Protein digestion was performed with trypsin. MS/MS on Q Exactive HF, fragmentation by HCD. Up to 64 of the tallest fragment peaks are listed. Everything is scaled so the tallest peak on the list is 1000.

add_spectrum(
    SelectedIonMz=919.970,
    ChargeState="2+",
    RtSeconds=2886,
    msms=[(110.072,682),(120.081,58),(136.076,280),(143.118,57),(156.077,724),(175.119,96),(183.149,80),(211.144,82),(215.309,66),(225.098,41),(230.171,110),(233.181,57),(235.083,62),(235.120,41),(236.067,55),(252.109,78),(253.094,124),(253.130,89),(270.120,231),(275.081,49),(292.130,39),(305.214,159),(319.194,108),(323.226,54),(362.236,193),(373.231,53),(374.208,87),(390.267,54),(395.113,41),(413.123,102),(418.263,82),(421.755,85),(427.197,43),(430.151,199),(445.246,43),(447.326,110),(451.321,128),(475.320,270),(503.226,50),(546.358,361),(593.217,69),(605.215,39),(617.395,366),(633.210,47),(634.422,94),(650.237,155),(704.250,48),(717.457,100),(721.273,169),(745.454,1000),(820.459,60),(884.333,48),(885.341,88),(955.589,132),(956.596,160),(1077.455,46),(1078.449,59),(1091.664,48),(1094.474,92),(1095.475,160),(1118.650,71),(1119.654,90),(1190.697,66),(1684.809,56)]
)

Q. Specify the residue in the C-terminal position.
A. It is histidine (H).

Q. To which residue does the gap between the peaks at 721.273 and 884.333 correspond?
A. The two peaks differ by 163.060; this matches tyrosine (Y), residue mass 163.063.

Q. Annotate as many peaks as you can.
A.
* 156.08 = y1
* 270.12 = y2
* 430.15 = y3
* 593.22 = y4
* 650.24 = y5
* 721.27 = y6
* 884.33 = y7
* 1094.47 = y9
* 362.24 = b1
* 475.32 = b2
* 546.36 = b3
* 617.40 = b4
* 745.45 = b5
* 955.59 = b7
* 1118.65 = b8
* 252.11 = y2-H2O
* 253.09 = y2-NH3
* 413.12 = y3-NH3
* 633.21 = y5-NH3
* 704.25 = y6-NH3
* 1077.46 = y9-NH3
* 447.33 = a2
* 717.46 = a5
* 183.15 = internal PL-CO
* 211.14 = internal PL
* 275.08 = internal C[+57.0215]N
* 292.13 = internal YAG
* 374.21 = internal PLY
* 445.25 = internal PLYA
* 110.07 = H immonium
* 136.08 = Y immonium
* 305.21 = cleaved tag
* 956.60 = b7 M+1
* 1078.45 = y9-NH3 M+1
* 1119.65 = b8 M+1

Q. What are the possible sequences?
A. {"[+304.2071]-GIAAQPLYAGYC[+57.0215]NH": "good"}

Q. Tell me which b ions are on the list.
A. b1, b2, b3, b4, b5, b7 and b8.